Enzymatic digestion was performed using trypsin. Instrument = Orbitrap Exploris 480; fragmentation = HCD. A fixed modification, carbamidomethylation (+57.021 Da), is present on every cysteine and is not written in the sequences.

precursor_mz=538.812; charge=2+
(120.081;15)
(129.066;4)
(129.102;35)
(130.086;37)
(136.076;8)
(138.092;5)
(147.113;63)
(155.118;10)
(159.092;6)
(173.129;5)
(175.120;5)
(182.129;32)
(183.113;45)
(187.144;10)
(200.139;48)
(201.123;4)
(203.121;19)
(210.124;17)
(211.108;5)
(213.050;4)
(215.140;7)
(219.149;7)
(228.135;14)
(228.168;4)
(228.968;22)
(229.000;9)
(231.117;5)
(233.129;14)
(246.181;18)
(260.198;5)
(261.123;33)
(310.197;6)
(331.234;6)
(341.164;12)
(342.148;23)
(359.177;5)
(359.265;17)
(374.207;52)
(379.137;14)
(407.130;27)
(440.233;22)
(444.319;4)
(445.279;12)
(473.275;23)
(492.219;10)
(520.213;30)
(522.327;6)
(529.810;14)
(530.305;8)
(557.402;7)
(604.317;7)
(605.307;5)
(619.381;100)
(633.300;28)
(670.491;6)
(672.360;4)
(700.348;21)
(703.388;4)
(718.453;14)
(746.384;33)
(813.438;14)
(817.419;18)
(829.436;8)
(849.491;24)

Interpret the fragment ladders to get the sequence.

Precursor record: m/z 538.812 | charge 2+ | neutral mass 1075.609 Da.

Take water plus a proton (19.018) as the start and read the y series from the C-terminus:
y1 147.113: +128.095 = K
y2 246.181: +99.068 = V
y3 359.265: +113.084 = L/I
y4 522.327: +163.062 = Y
y5 619.381: +97.054 = P
y6 718.453: +99.072 = V
y7 849.491: +131.038 = M
Last y ion to MH+: 227.13 = a gap (could be A + R, or L/I + N, or Q + V, in either order)

b series, reading in from the N-terminus, initial value a proton (1.007):
b2 228.135: +227.128 = a gap (could be A + R, or L/I + N, or Q + V, in either order)
b3 359.177: +131.042 = M

Putting the steps together: <gap 227.128>MVPYLVK. This is not a full sequence. L is written for L/I.

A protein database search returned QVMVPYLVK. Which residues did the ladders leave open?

QV weighs 227.127, for the gap of 227.128.
Calculated mass 1075.610 Da; observed 1075.609 Da.

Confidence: 99%
Fragment annotation:
ion	m/z
y1	147.113
y2	246.181
y3	359.265
y4	522.327
y5	619.381
y5²⁺	310.197
y6	718.453
y7	849.491
b2	228.135
b3	359.177
y1-H2O	129.102
y1-NH3	130.086
b2-H2O	210.124
b2-NH3	211.108
b3-H2O	341.164
b3-NH3	342.148
b4-H2O	440.233
b6-H2O	700.348
b7-H2O	813.438
a2	200.139
p-H2O²⁺	529.810
p-NH3²⁺	530.305
int VM-CO	203.121
int VM	231.117
int PY-CO	233.129
int PY	261.123
int PYL	374.207
int VPYL	473.275
imm. Y	136.076